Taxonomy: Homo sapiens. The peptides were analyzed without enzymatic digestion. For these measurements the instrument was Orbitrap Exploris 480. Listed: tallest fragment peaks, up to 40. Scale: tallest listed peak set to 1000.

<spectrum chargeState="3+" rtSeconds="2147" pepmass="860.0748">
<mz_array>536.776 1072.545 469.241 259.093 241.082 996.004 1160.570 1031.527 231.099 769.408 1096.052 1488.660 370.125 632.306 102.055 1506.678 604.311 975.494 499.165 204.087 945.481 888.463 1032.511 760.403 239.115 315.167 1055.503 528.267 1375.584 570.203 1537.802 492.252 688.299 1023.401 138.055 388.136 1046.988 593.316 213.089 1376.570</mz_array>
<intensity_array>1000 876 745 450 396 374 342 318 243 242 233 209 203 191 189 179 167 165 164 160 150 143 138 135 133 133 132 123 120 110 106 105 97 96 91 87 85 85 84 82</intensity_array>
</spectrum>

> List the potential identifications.
1. EEEEATNTHPPASLPSQKYPGPQA (firm)

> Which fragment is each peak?
102.055 a1, 231.099 a2, 239.115 internal TH, 241.082 b2-H2O, 259.093 b2, 315.167 y3, 370.125 b3-H2O, 388.136 b3, 469.241 y5, 499.165 b4-H2O, 528.267 y10-NH3++, 536.776 y10++, 570.203 b5-H2O, 593.316 y11++, 604.311 internal PSQKY, 632.306 y6, 688.299 b13-H2O++, 760.403 y7, 769.408 y15++, 888.463 y8, 945.481 y18++, 975.494 y9, 996.004 y19++, 1023.401 b9-H2O, 1031.527 y20++, 1046.988 b19-NH3++, 1055.503 b19++, 1072.545 y10, 1096.052 y21++, 1160.570 y22++, 1375.584 b13-H2O, 1376.570 b13-NH3, 1488.660 b14-H2O, 1506.678 b14, 1537.802 y15

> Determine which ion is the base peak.
Assignment for m/z 536.776: y10++, i.e. the last 10 residues (PSQKYPGPQA), charge 2+.

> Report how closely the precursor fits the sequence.
Calculation gives m/z 860.0734, hence an error of +1.6 ppm.

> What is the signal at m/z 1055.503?
Peak m/z 1055.503 -> b19++: the first 19 residues (EEEEATNTHPPASLPSQKY), charge 2+.

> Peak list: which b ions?
b2, b3, b14 and b19.